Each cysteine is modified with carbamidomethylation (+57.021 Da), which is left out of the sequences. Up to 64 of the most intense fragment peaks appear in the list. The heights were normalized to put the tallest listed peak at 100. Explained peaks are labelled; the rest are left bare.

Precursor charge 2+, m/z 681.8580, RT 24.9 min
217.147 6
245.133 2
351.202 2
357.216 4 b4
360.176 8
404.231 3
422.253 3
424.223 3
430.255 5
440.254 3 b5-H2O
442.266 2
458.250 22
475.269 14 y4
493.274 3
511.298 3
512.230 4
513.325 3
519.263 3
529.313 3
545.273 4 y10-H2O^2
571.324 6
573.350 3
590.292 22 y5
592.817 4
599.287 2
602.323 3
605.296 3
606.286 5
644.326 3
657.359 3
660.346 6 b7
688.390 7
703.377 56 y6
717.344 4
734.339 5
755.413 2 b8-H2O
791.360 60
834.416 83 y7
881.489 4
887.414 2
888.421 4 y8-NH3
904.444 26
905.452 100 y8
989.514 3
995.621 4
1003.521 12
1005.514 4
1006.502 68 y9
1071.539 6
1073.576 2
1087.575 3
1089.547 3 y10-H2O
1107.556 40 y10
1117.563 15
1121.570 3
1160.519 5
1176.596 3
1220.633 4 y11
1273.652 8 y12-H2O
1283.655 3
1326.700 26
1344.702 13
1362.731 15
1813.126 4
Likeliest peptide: AALTTAMIDSNVR, probability 99%
Formula: C56H99N17O20S; Monoisotopic mass: 1361.6973 Da; Precursor error: +3.0 ppm; Intensity explained: 56%; Bond coverage: 8 of 12; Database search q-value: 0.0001; Measured neutral mass: 1361.701 Da
Likely co-fragmented peptide: IMNVIGESVDER, 2+, precursor 681.34. Ions: 245.133 = b2; 605.296 = y5; 734.339 = y6; 791.360 = y7; 904.444 = y8

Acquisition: Organism(s): Phytophthora nicotianae. The sample: material: zoospore flagella membrane fraction; time: zoospore stage; medium: V8 liquid medium, then 2% water agar for 7 days, zoospores released in water; extract: membrane-enriched (Mem-PER), SDS-PAGE gel band in-gel tryptic digest. The digest was prepared with trypsin. Spectra from timsTOF Pro.